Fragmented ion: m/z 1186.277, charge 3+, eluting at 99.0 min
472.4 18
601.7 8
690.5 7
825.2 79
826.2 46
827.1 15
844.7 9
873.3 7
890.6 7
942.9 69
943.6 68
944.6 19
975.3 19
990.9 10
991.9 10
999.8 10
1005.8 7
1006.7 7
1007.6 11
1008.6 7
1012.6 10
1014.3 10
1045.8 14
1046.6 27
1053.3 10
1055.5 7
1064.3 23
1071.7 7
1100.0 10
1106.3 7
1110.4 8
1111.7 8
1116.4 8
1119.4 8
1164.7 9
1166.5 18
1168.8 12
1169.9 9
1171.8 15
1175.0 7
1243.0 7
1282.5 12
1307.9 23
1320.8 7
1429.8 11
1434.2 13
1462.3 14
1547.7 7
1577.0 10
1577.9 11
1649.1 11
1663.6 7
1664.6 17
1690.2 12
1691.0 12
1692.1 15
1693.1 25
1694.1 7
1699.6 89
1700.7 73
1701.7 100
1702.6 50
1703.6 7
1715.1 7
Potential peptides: {"(+304.21)-VTEGTIREEQ(+0.98)EYEEEVEEEPRPAAK(+304.21)": 0.30}
Measured neutral mass: 3555.809 Da
Peaks accounted for: 943.6 y6 | 1307.9 b19^2 | 944.6 y6 13C | 975.3 y22^3 | 472.4 y6^2 | 1462.3 y22^2 | 1429.8 y10 | 999.8 b14^2 | 990.9 y14^2 or b14-H2O^2 | 844.7 y12^2 | 601.7 y8^2 | 1119.4 y16^2 | 690.5 y4 | 1243.0 b18^2 | 1175.0 y17-H2O^2

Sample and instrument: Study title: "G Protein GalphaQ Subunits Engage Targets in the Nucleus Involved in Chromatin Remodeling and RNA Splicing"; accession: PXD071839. Sample organism: Homo sapiens. Conditions of this sample: strain: HEK293A; material: cells; extract: streptavidin pulldown of biotinylated proteins; multiplexed conditions: Galphaq(Q209L)-TurboID, Galphaq(wild type)-TurboID, TurboID-CaaX control. The proteins had been digested by trypsin. Instrument used: Orbitrap Fusion. Fragmentation used: CID. Fragment masses are of low resolution, good to about 0.5 m/z.